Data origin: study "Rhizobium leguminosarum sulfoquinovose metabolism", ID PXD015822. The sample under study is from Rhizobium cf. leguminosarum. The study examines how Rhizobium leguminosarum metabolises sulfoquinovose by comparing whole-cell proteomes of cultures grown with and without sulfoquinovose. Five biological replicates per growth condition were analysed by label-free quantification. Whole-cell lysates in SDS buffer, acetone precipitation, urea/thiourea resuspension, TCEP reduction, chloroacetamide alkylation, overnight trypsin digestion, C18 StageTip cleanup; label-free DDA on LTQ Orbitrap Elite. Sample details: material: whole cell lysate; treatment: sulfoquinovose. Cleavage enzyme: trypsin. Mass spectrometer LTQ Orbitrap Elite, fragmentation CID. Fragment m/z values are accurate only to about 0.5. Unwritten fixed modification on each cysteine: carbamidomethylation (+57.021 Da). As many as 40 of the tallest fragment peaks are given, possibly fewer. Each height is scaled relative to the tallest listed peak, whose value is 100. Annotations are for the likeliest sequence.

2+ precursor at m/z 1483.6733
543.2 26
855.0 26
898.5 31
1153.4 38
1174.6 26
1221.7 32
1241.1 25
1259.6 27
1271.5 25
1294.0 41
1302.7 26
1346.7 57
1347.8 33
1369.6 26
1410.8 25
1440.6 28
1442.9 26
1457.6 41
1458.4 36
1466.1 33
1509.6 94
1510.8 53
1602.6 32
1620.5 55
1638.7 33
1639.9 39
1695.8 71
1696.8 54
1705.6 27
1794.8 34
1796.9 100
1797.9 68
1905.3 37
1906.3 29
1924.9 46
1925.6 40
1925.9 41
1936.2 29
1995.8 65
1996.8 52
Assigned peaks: y5 (543.2); y9 (898.5); y11 +LY (1174.6); y13 +GD (1346.7); y14 +Y (1509.6); y15 +E (1638.7); y16 +G (1695.8); y17 +T (1796.9); y18 +Q (1924.9); y19 +A (1995.8); b11 (1271.5); b13 +GE (1457.6); b14 +Y (1620.5); b10-NH3 (1153.4); b14-H2O (1602.6); b13-NH3 or y26++ (1440.6); y13 iso1 (1347.8); y14 iso1 (1510.8); y15 iso1 (1639.9); y16 iso1 (1696.8); y17 iso1 (1797.9); y19 iso1 (1996.8)
Peptide: SEFSYGWNAQTGEYGDLYAQGVIDPAK
Assignment confidence: 90%
Alternatives: none close
PTMs: none
Molecular formula: C134H188N32O45
Theoretical neutral mass: 2965.3406 Da
Error: -2.9 ppm
Share of listed intensity explained: 66%
Bonds covered: 10 of 26
Measured neutral mass: 2965.332 Da
Order not fixed by the main ion series: S1-N8, G15-D16, L17-Y18, A19-V22, I23-K27